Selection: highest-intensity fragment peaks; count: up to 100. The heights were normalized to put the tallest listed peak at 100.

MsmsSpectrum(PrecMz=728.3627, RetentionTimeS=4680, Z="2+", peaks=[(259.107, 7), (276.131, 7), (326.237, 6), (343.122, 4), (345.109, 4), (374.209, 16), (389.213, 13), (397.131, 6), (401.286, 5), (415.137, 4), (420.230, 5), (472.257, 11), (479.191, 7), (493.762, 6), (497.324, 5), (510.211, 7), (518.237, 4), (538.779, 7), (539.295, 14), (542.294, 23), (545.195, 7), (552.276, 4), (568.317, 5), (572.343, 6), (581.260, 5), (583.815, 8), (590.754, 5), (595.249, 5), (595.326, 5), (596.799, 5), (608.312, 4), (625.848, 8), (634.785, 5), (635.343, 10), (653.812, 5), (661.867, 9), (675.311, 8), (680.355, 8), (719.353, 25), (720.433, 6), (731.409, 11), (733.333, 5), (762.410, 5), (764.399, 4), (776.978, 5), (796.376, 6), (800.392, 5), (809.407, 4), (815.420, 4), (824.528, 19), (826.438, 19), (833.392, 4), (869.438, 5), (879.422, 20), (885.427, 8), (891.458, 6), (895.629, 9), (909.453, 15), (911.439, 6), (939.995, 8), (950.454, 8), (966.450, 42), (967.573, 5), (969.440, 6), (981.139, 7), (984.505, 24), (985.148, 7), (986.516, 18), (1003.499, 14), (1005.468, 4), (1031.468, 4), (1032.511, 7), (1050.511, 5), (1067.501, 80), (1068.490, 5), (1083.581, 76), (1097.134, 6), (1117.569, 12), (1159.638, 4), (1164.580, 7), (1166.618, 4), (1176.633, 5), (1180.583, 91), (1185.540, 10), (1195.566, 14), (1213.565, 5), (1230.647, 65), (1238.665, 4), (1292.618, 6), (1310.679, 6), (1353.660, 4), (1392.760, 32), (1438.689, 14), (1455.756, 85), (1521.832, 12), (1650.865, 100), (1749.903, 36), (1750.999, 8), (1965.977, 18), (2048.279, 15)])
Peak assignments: y3 +LLR 401.286 | y5 +M[Oxidation]S 635.343 | y6 +E 764.399 | y7 +D 879.422 | y8 +S 966.450 | y9 +T 1067.501 | y10 +L 1180.583 | b2 +FQ 276.131 | b3 +L 389.213 | y7-CH4SO 815.420 | y9-CH4SO 1003.499 | b2-NH3 259.107 | b4-H2O 472.257 | parent-H2O^2 719.353
Peptide: FQLTSDEM[Oxidation]SLLR (prob. 99%)
Calculated mass: 1454.7075 Da
Explained intensity: 25%
Bonds covered: 7 of 11
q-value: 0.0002
From protein: Conserved oligomeric Golgi complex subunit 6 (COG6, Q9Y2V7)
Protein's organism: Homo sapiens
Precursor neutral mass: 1454.711 Da

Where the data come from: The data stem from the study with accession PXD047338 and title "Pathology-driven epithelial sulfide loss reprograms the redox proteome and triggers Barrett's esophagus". Species of origin: Homo sapiens. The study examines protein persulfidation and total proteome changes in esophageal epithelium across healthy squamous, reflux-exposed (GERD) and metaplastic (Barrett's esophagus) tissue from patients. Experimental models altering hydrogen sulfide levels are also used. Conditions of this sample: material: esophageal biopsy. Protein cleavage by trypsin. Instrument of acquisition: timsTOF Pro 2.